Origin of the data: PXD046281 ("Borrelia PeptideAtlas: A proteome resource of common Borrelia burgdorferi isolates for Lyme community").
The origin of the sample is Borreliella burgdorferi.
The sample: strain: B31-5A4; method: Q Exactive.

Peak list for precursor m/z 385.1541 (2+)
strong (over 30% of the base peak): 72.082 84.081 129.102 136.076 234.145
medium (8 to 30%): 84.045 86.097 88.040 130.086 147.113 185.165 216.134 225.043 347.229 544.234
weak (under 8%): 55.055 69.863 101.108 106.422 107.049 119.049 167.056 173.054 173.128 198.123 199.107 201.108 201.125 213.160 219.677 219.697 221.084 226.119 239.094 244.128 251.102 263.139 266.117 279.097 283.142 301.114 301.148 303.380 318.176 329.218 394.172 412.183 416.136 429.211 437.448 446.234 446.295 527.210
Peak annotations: Imm-K-NH3 = 84.081, Imm-K = 101.108, y1-H2O = 129.102, y1-NH3 = 130.086, y1 = 147.113, y2-H2O = 216.134, y2 = 234.145, y3 = 394.172
Likeliest peptide: SGAC(cam)C(cam)SK, probability 99%
Modified residues: carbamidomethylation on C4 and carbamidomethylation on C5 | Elemental formula: C27H48N10O12S2 | Theoretical neutral mass: 768.2895 Da | Precursor mass error: +5.4 ppm | Stretches of unproven order: S1-C4